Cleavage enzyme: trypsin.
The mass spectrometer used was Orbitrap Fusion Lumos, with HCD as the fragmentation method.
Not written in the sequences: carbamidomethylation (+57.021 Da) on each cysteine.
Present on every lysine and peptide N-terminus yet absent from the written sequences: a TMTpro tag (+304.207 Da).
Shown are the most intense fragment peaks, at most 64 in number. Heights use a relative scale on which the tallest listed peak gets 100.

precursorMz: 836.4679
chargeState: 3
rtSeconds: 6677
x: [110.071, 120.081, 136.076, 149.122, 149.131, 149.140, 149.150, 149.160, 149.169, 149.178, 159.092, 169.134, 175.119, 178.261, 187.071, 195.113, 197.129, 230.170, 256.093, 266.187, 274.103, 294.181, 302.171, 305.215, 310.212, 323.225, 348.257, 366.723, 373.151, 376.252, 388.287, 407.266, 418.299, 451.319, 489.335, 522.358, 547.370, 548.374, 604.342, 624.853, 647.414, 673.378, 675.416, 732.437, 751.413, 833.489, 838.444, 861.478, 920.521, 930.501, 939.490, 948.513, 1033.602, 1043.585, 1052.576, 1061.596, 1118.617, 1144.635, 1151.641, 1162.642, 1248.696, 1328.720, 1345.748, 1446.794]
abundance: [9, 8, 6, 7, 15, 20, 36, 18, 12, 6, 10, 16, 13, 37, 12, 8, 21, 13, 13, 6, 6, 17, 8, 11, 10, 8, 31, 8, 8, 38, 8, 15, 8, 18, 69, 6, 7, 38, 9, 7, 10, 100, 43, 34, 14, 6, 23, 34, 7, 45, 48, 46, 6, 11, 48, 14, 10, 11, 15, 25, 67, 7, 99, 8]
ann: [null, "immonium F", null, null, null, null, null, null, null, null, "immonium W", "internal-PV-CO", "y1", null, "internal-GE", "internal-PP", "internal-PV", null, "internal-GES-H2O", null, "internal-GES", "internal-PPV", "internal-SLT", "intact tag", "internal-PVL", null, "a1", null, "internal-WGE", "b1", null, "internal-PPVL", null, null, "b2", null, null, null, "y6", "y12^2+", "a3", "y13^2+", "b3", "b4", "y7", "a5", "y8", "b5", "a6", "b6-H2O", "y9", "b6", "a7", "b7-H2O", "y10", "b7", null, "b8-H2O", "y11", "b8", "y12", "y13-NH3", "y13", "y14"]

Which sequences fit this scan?
AIWGESLTPPVLTSFTTGGLR
Reliability: secure, 99%

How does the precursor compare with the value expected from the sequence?
Using the theoretical m/z of 836.4658, one obtains an error of +2.5 ppm.

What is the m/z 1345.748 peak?
m/z 1345.748 corresponds to y13, i.e. the last 13 residues (PPVLTSFTTGGLR), charge 1+.

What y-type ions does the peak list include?
y1, y6, y7, y8, y9, y10, y11, y12, y13 and y14.

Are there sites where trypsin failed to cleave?
No site was missed.